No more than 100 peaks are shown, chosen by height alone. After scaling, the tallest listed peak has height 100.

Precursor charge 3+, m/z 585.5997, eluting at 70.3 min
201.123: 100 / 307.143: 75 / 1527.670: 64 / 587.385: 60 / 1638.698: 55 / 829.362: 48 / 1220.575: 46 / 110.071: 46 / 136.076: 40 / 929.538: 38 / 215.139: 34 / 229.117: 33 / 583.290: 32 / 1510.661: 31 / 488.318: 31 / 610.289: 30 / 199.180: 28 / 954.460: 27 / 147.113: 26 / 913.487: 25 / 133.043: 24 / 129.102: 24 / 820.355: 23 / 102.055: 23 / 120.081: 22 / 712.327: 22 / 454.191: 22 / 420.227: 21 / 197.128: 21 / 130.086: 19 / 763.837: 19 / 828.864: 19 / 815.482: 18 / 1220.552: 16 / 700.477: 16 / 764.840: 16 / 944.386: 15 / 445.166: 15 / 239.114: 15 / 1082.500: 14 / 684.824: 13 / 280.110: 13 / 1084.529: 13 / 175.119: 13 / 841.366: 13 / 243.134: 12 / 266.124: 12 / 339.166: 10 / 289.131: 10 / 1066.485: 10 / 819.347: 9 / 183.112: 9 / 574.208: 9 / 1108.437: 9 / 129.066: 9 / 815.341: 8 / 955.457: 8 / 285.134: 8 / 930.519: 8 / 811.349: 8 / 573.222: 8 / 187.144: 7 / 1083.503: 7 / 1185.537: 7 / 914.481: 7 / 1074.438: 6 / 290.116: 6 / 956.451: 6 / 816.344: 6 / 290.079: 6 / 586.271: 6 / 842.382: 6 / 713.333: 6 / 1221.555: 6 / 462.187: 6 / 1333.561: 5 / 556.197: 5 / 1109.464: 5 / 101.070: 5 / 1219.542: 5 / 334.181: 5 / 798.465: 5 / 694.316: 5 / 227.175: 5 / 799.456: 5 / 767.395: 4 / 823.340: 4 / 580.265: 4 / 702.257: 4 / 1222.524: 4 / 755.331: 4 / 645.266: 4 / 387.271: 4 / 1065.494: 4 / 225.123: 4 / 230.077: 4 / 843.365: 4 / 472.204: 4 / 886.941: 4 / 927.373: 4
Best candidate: VEC[+57.0215]FHQLEEYLC[+57.0215]K
Confidence: 99%
Mods: carbamidomethylation on C3 and carbamidomethylation on C12; Error: -1.8 ppm; Cleavages seen: 10 of 12; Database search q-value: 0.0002; Protein match: PFTAIRE-interacting factor 1B (Pif1B, Q8WTI7); Species: Drosophila melanogaster; Neutral mass: 1753.777 Da; Residues whose order the peaks leave open: V1-E2, C3-F4
Peak assignments: y1 (147.113); y2 (307.143); y3 (420.227); y4 (583.290); y5 (712.327); y6 (841.366); y7 (954.460); y8 (1082.500); y9(2+) (610.289); y11(2+) (763.837); b2 (229.117); y1-H2O (129.102); y1-NH3 (130.086); y2-H2O (289.131); y2-NH3 (290.116); y5-H2O (694.316); y8-NH3 (1065.494); y11-NH3(2+) (755.331); y12-NH3 (1638.698); y12-H2O(2+) (819.347); a2 (201.123); internal-C[+57.0215]FH (445.166); internal-C[+57.0215]FHQ (573.222); internal-EC[+57.0215]FH (574.208); imm(Q) (101.070); imm(E) (102.055); imm(H) (110.071); imm(F) (120.081); imm(C(cam)) (133.043); imm(Y) (136.076); y5 M+1 (713.333); y7 M+1 (955.457); y8 M+1 (1083.503)
Another precursor seems to contribute: ELNDIVTLVR/2 at m/z 586.34, with y1 (175.119); b2 (243.134); y3 (387.271); b4 (472.204); y4 (488.318); y5 (587.385); y8 (929.538)

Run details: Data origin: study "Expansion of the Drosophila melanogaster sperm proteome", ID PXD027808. Sample from Drosophila melanogaster. Sample conditions: strain: w1118; material: sperm from seminal vesicles; time: 7 days old; medium: cornmeal medium. For digestion, trypsin was used. The mass spectrometer used for acquisition was Q Exactive.